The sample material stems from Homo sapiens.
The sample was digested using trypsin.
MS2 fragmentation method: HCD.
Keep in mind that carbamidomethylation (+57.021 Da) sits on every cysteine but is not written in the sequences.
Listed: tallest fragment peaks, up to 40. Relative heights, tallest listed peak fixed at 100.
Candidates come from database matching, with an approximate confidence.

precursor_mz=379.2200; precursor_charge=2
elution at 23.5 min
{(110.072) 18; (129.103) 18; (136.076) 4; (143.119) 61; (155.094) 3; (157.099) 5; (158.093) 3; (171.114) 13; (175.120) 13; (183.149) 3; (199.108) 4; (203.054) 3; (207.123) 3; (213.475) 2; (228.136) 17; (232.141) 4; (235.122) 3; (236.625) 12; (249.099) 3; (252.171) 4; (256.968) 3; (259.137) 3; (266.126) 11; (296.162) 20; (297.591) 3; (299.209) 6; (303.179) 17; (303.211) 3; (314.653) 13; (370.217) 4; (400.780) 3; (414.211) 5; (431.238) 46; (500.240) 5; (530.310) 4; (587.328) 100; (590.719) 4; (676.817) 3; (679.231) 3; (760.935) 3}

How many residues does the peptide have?
Number of residues: 8.

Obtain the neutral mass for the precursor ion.
756.425 Da, calculated as (m/z − 1.00728) × 2.

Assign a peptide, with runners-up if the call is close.
GLGVQAGR
ID confidence: confident, 99%
Alternatives: n/a

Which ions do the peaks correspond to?
  129.103 internal-GV-CO
  143.119 a2
  157.099 internal-GV
  158.093 y1-NH3
  171.114 b2
  175.120 y1
  228.136 b3
  232.141 y2
  303.179 y3
  370.217 precursor-H2O++
  414.211 y4-NH3
  431.238 y4
  530.310 y5
  587.328 y6

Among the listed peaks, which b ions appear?
b2 and b3.

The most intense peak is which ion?
mz=587.328; ion=y6; description=the last 6 residues (GVQAGR), charge 1+

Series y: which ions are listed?
y1, y2, y3, y4, y5 and y6.